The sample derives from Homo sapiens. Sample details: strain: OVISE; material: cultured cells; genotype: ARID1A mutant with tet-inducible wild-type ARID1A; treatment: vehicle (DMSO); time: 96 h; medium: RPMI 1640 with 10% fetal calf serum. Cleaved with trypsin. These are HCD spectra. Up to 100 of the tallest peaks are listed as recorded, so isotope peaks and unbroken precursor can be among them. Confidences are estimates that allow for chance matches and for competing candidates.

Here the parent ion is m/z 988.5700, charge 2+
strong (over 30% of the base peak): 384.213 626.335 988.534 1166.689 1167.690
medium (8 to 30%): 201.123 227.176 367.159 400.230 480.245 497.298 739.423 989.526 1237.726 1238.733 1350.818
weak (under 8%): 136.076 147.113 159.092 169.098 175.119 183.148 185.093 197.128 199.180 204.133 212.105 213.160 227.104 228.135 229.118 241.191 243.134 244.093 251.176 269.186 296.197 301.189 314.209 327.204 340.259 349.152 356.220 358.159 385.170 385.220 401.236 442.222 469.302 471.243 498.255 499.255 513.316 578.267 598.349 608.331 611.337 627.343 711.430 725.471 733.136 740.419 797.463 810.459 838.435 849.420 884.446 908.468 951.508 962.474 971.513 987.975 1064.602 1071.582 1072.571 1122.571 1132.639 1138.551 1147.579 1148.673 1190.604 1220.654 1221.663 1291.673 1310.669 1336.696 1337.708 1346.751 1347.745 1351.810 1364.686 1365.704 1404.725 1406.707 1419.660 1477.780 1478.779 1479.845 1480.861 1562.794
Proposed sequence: (+42.01)-LLDLELAPSASVVLLPAGR - confident, 99%
Mods: acetylation on the N-terminus | Calculated mass: 1975.1354 Da | Mass error: -5.0 ppm | Cleavages seen: 10 of 18 | Protein match: UBX domain-containing protein 4 (UBXN4, Q92575) | Residues: 380-398 | Protein's organism: Homo sapiens | Residues the ladder does not order: L1-L2, P8-V12, V13-L14, P16-G18
Annotation:
ion	m/z
AP internal	169.098
y(1)	175.119
PS internal	185.093
LL-CO internal	199.180
LD-CO internal	201.123
VL internal	213.160
LL internal	227.176
LD internal	229.118
a(2)	241.191
LE internal	243.134
b(2)-H2O	251.176
b(2)	269.186
a(3)	356.220
DLE internal	358.159
b(3)	384.213
y(4)	400.230
y(4) M+1	401.236
a(4)	469.302
LDLE internal	471.243
b(4)	497.298
y(5)	513.316
a(5)	598.349
b(5)-H2O	608.331
b(5)	626.335
b(5) M+1	627.343
a(6)	711.430
y(7)	725.471
b(6)	739.423
b(7)	810.459
y(12)-H2O	1148.673
y(12)	1166.689
y(12) M+1	1167.690
y(13)	1237.726
y(13) M+1	1238.733
y(14)	1350.818
y(14) M+1	1351.810
y(15)	1479.845
y(15) M+1	1480.861